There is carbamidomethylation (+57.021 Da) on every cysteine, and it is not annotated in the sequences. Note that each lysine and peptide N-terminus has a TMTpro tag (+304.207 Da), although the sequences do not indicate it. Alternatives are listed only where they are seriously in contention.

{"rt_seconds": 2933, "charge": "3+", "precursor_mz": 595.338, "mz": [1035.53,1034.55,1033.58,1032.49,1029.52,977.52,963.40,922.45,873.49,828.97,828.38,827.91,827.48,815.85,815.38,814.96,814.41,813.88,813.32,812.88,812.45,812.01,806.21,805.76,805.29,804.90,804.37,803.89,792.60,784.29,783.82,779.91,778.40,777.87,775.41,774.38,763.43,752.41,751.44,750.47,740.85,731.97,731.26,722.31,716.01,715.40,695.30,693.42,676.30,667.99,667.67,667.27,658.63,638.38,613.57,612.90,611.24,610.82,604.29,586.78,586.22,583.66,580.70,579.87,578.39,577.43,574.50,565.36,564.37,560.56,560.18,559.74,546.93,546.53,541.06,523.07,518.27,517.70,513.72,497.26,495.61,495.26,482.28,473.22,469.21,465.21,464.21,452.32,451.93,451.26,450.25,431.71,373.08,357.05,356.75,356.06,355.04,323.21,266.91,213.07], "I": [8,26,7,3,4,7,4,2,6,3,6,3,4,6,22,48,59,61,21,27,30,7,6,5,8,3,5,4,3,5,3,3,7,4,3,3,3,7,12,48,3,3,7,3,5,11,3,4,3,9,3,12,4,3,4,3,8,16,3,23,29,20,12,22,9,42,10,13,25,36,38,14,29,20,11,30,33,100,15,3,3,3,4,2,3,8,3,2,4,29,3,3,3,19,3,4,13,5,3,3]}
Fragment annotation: 451.26 y1+, 564.37 y2+, 693.42 y3+, 750.47 y4+, 922.45 y6+, 1034.55 b7+, 517.70 b7++, 610.82 b9++, 667.27 b10++, 546.53 b8++ or y2-H2O+, 751.44 y4+ isotope, 1035.53 b7+ isotope
Peptide call: RAMQAGDGELK
Reliability: 99%
Other contenders: n/a
Modified residues: only the fixed ones
Chemical formula: C63[13C]14H132N18[15N]4O23S
Intensity explained: 24%
Measured neutral mass: 1782.992 Da
Order not fixed by the main ion series: R1-A5, G6-D7

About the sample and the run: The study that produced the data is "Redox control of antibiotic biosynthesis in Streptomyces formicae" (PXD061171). Sample: Streptomyces formicae. Sample details: material: whole-cell biomass; medium: SFM agar; time: 5 days growth. Proteolysis: trypsin. Tandem mass spectra were obtained on Orbitrap Eclipse by means of CID fragmentation. Fragment masses are of low resolution, good to about 0.5 m/z.